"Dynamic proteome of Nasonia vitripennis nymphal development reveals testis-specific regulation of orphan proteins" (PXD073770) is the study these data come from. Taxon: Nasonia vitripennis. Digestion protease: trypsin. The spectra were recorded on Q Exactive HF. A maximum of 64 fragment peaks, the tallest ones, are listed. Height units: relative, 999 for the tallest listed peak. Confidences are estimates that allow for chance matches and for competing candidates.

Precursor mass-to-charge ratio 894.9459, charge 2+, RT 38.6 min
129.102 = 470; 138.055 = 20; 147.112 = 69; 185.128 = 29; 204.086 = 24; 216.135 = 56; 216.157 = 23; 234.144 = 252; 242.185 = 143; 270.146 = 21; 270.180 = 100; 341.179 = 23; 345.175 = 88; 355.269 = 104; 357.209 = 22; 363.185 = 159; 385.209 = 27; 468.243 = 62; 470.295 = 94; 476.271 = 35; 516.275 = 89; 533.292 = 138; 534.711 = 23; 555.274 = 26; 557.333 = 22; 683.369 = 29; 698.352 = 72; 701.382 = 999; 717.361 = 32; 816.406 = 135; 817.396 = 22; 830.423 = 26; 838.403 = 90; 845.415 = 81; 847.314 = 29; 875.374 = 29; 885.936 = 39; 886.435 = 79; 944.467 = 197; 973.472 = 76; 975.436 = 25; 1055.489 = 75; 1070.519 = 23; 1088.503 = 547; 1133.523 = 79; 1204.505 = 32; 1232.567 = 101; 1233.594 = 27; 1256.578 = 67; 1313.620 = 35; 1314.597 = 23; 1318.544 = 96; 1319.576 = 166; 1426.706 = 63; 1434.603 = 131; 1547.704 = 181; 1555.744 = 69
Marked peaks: 129.102 y1-H2O+, 147.112 y1+, 216.135 y2-H2O+, 234.144 y2+, 242.185 b2+, 345.175 y3-H2O+, 355.269 b3+, 363.185 y3+, 468.243 PAGLE internal, 470.295 b4+, 476.271 y4+, 516.275 y5-NH3+, 533.292 y5+, 555.274 PAGLES internal, 557.333 b5+, 683.369 y7-H2O+, 701.382 y7+, 717.361 b6+, 816.406 y8+, 838.403 y16++, 845.415 b7+, 885.936 prec-H2O++, 886.435 prec-NH3++, 944.467 y10+, 973.472 b9+, 1055.489 y11-NH3+, 1088.503 b10+, 1232.567 y12+, 1256.578 b12+, 1313.620 b13+, 1319.576 y13+, 1426.706 b14+, 1434.603 y14+, 1547.704 y15+, 1555.744 b15+
Peptide: IKLDSC[+57.0215]QGADPAGLESK (99%)
Modifications: carbamidomethylation on C6
Monoisotopic mass: 1787.8724 Da
Precursor error: +2.7 ppm
Explained intensity: 86%
From protein: Thioredoxin-like protein 1 (100114636, A0A7M7LK12)
Precursor neutral mass: 1787.877 Da